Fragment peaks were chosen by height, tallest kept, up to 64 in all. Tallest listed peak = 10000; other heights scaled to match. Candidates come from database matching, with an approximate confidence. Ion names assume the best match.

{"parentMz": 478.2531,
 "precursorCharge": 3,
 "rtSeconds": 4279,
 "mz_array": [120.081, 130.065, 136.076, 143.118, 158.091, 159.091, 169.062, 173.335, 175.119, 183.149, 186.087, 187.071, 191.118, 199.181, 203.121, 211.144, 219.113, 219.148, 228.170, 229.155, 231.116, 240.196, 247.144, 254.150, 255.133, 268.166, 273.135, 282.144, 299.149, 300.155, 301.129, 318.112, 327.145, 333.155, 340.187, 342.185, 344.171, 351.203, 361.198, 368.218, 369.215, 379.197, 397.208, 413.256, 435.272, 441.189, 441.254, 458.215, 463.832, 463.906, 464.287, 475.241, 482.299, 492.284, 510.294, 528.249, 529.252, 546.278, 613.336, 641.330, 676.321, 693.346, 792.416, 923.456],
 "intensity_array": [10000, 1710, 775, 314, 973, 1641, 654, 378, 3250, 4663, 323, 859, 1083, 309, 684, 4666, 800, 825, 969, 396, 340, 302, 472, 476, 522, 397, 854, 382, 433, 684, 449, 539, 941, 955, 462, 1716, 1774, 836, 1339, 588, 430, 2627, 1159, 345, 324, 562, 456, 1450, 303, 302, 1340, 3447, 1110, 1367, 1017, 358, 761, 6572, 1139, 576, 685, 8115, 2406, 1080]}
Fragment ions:
mz,ion
175.119,y1
361.198,y2
475.241,y3
546.278,y4
693.346,y5
792.416,y6
923.456,y7
187.071,b2
300.155,b3
397.208,b4
510.294,b5
641.330,b6
158.091,y1-NH3
344.171,y2-NH3
458.215,y3-NH3
529.252,y4-NH3
676.321,y5-NH3
169.062,b2-H2O
282.144,b3-H2O
379.197,b4-H2O
492.284,b5-H2O
369.215,a4
482.299,a5
613.336,a6
183.149,internal-LP-CO
186.087,internal-AN
191.118,internal-FA-CO
203.121,internal-MV-CO
211.144,internal-LP
219.113,internal-FA
219.148,internal-VF-CO
231.116,internal-MV
247.144,internal-VF
268.166,internal-GLP
273.135,internal-NW-CO
301.129,internal-NW
333.155,internal-FAN
342.185,internal-PLM
441.254,internal-PLMV
120.081,imm. F
159.091,imm. W
Leading candidate: EGLPLMVFANWR, near certain
PTMs: none | Chemical formula: C67H101N17O16S | Calculated mass: 1431.7333 Da | Matched intensity: 85% | Bond coverage: 10 of 11 | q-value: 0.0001 | Species: Homo sapiens | Precursor neutral mass: 1431.737 Da | Order not fixed by the main ion series: E1-G2

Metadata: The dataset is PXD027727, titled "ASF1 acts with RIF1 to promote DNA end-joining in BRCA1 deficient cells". The sample derives from Homo sapiens. Sample conditions: strain: HEK293T; material: cells; genotype: overexpression of SFB-tagged ASF1B; treatment: bait: SFB-ASF1B; extract: tandem affinity purification. Proteolysis was carried out with trypsin. MS/MS on Q Exactive HF, fragmentation by HCD.